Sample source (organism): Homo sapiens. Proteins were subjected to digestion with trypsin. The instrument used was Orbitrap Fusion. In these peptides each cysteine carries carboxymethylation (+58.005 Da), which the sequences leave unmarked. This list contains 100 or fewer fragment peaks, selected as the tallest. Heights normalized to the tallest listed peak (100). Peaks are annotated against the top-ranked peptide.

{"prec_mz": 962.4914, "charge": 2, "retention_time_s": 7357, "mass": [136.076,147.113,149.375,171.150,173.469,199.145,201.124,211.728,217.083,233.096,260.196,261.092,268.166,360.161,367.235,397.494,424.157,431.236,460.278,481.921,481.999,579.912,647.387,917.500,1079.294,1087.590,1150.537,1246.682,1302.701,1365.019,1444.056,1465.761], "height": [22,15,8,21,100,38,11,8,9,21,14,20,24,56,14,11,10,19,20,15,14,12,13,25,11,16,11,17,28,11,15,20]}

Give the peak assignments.
147.11 = y1 +K, 260.20 = y2 +L, 460.28 = y4 +AE, 917.50 = y8, 1087.59 = y10 +GI, 1302.70 = y13 +GGT, 1465.76 = y14 +Y, 199.15 = b2 +VV, 360.16 = b3 +C, 171.15 = a2, 201.12 = internal IS, 217.08 = internal SE, 233.10 = internal VC-CO, 261.09 = internal VC, 424.16 = internal CVY, 136.08 = immonium Y

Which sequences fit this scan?
  VVCVYGGTGISEQIAELK (prob. 99%)

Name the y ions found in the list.
y1, y2, y4, y8, y10, y13 and y14.

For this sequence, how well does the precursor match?
Referenced to the computed m/z of 962.4902, the error is +1.2 ppm.

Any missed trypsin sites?
No missed sites.